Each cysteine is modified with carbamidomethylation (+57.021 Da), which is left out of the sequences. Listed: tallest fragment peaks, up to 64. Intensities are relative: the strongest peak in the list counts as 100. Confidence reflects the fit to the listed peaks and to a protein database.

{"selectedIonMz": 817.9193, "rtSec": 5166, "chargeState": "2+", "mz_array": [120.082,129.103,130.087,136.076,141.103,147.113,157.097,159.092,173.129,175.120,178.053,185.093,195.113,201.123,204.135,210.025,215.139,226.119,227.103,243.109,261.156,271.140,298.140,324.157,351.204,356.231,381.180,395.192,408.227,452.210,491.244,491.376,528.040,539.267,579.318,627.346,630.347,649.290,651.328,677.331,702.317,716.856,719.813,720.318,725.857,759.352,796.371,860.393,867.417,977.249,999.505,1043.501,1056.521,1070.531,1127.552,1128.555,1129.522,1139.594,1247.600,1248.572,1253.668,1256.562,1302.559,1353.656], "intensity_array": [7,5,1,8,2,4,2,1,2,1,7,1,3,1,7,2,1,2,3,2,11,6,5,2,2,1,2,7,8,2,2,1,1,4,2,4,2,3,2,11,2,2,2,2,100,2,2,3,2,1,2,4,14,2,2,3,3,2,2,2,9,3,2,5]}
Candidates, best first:
* IAPPEAPVTGYMFGKG | 99%
Molecular formula: C76H115N17O21S | Theoretical neutral mass: 1633.8174 Da | Precursor mass error: +4.1 ppm | Intensity explained: 68% | Bonds covered: 10 of 15 | Species: Homo sapiens | Precursor neutral mass: 1633.824 Da
Interpreted peaks:
- 725.86: y14^2
- 1056.52: y10
- 261.16: y3
- 677.33: y13^2
- 136.08: imm Y
- 408.23: y4
- 204.14: y2
- 120.08: imm F
- 395.19: internal-APPE
- 1353.66: y13
- 298.14: internal-PEA
- 539.27: y5
- 195.11: internal-PP
- 227.10: internal-PE
- 1128.56: y11+i
- 860.39: y8
- 324.16: internal-PPE
- 1127.55: y11
- 759.35: y7
- 716.86: y14-H2O^2
- 173.13: internal-VT-CO
- 579.32: b6
- 201.12: internal-VT

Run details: Organism: Homo sapiens. Recorded for this sample: treatment: SP1 motif DNA; method: label-free; reduction/alkylation: DTT and iodoacetamide. The method of fragmentation was HCD.